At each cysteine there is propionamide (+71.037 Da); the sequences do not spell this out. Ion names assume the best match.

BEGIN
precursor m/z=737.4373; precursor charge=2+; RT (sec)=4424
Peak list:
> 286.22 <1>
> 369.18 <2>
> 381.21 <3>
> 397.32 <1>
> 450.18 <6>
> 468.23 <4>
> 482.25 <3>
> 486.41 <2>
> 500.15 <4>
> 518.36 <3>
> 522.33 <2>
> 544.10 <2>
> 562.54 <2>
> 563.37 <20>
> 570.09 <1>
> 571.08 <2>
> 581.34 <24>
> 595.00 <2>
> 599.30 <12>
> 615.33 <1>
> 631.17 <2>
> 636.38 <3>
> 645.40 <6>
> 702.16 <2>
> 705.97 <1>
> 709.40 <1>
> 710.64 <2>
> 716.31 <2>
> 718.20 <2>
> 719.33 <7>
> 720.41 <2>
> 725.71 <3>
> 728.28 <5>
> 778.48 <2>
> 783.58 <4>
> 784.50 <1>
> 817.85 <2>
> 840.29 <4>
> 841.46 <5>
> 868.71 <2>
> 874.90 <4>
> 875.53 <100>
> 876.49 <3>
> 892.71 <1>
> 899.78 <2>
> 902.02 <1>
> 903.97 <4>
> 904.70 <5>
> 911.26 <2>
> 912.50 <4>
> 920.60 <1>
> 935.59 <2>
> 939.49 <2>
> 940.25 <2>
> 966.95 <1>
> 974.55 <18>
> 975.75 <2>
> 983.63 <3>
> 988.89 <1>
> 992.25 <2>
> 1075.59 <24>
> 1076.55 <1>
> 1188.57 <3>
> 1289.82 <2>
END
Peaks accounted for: 381.21 -> b4-18 | 482.25 -> b5-18 | 518.36 -> y6 | 581.34 -> b6-18 | 595.00 -> y12(2+) | 599.30 -> b6 | 645.40 -> y13(2+) | 702.16 -> y14(2+) | 875.53 -> y9 | 876.49 -> y9 isotope | 974.55 -> y10 | 1075.59 -> y11 | 1076.55 -> y11 isotope | 1188.57 -> y12 | 1289.82 -> y13
Sequence: AITITVPFLSAVGGK - near certain
Calculated monoisotopic mass: 1472.8603 Da
Precursor mass error: -0.1 ppm
Explained intensity: 60%
Backbone bonds with an ion: 7 of 14
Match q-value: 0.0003

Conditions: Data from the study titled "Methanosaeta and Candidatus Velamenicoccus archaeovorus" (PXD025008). The sample: run type: fraction series; organism: Methanosaeta and Candidatus Velamenicoccus archaeovorus (enrichment culture); material: cells; medium: methanogenic medium with limonene as carbon source; extract: 10 000 S pellet (10kS cells); fraction: gel slice 10. The proteins underwent trypsin digestion. MS/MS on LTQ Orbitrap Velos, fragmentation by CID. Expect fragment mass errors of up to 0.5 m/z.